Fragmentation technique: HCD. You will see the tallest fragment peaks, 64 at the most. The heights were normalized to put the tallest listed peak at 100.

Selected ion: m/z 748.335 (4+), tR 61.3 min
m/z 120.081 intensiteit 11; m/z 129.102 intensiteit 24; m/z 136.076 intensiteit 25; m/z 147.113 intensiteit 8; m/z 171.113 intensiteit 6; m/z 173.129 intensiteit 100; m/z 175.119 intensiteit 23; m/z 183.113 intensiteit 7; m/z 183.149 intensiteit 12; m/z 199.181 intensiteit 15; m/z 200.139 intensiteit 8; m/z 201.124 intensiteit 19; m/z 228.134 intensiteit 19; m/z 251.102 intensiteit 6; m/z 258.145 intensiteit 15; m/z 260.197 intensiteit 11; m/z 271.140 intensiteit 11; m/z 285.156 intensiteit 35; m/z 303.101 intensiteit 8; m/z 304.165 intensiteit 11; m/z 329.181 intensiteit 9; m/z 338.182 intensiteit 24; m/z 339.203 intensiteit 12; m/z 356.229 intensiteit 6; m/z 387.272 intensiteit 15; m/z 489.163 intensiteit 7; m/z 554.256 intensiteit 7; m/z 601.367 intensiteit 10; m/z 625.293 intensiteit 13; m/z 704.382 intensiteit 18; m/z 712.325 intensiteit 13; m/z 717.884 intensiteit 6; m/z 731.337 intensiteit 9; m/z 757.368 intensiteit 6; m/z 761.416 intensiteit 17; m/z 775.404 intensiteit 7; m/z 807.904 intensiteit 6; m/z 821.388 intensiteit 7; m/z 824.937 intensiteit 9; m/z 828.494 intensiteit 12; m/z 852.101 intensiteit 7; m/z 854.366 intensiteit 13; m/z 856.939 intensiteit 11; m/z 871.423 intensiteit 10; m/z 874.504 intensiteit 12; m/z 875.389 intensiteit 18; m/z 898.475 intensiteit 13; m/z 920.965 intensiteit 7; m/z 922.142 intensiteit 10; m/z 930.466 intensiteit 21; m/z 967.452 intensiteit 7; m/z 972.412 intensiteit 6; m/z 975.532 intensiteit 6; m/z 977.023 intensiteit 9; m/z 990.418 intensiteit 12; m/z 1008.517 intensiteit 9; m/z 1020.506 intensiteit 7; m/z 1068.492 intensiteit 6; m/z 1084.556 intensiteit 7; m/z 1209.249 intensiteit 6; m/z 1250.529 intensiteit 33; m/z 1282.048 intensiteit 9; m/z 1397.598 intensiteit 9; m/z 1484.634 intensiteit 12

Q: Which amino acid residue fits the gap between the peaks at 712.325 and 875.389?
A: That is a gap of 163.064, so it matches tyrosine (Y) (residue mass 163.063).

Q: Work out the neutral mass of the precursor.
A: Neutral mass: 2989.311 Da; formula: (m/z − 1.00728) × 4.

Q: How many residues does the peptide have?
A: 26 residues.

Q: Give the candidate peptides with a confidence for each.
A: SLGAVGEGFHNYHHSFPYDYSASEYR
Probability correct: 0.99
Alternatives: n/a

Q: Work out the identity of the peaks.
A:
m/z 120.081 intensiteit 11 [Imm-F]; m/z 129.102 intensiteit 24 [?]; m/z 136.076 intensiteit 25 [Imm-Y]; m/z 147.113 intensiteit 8 [?]; m/z 171.113 intensiteit 6 [int LG]; m/z 173.129 intensiteit 100 [a2]; m/z 175.119 intensiteit 23 [y1]; m/z 183.113 intensiteit 7 [b2-H2O]; m/z 183.149 intensiteit 12 [?]; m/z 199.181 intensiteit 15 [?]; m/z 200.139 intensiteit 8 [?]; m/z 201.124 intensiteit 19 [b2]; m/z 228.134 intensiteit 19 [int GAV]; m/z 251.102 intensiteit 6 [int YS]; m/z 258.145 intensiteit 15 [b3]; m/z 260.197 intensiteit 11 [?]; m/z 271.140 intensiteit 11 [?]; m/z 285.156 intensiteit 35 [int GAVG]; m/z 303.101 intensiteit 8 [?]; m/z 304.165 intensiteit 11 [?]; m/z 329.181 intensiteit 9 [b4]; m/z 338.182 intensiteit 24 [y2]; m/z 339.203 intensiteit 12 [?]; m/z 356.229 intensiteit 6 [?]; m/z 387.272 intensiteit 15 [?]; m/z 489.163 intensiteit 7 [?]; m/z 554.256 intensiteit 7 [y4]; m/z 601.367 intensiteit 10 [?]; m/z 625.293 intensiteit 13 [y5]; m/z 704.382 intensiteit 18 [?]; m/z 712.325 intensiteit 13 [y6]; m/z 717.884 intensiteit 6 [?]; m/z 731.337 intensiteit 9 [?]; m/z 757.368 intensiteit 6 [?]; m/z 761.416 intensiteit 17 [?]; m/z 775.404 intensiteit 7 [?]; m/z 807.904 intensiteit 6 [?]; m/z 821.388 intensiteit 7 [?]; m/z 824.937 intensiteit 9 [?]; m/z 828.494 intensiteit 12 [?]; m/z 852.101 intensiteit 7 [?]; m/z 854.366 intensiteit 13 [?]; m/z 856.939 intensiteit 11 [?]; m/z 871.423 intensiteit 10 [?]; m/z 874.504 intensiteit 12 [?]; m/z 875.389 intensiteit 18 [y7]; m/z 898.475 intensiteit 13 [?]; m/z 920.965 intensiteit 7 [?]; m/z 922.142 intensiteit 10 [?]; m/z 930.466 intensiteit 21 [?]; m/z 967.452 intensiteit 7 [?]; m/z 972.412 intensiteit 6 [y8-H2O]; m/z 975.532 intensiteit 6 [?]; m/z 977.023 intensiteit 9 [?]; m/z 990.418 intensiteit 12 [y8]; m/z 1008.517 intensiteit 9 [?]; m/z 1020.506 intensiteit 7 [?]; m/z 1068.492 intensiteit 6 [?]; m/z 1084.556 intensiteit 7 [?]; m/z 1209.249 intensiteit 6 [?]; m/z 1250.529 intensiteit 33 [y10]; m/z 1282.048 intensiteit 9 [y21(2+)]; m/z 1397.598 intensiteit 9 [y11]; m/z 1484.634 intensiteit 12 [y12]

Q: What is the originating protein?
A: Stearoyl-CoA desaturase (SCD, O00767), residues 289 to 314.

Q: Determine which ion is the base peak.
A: The ion at m/z 173.129 is a2, corresponding to the first 2 residues (SL), charge 1+, minus CO.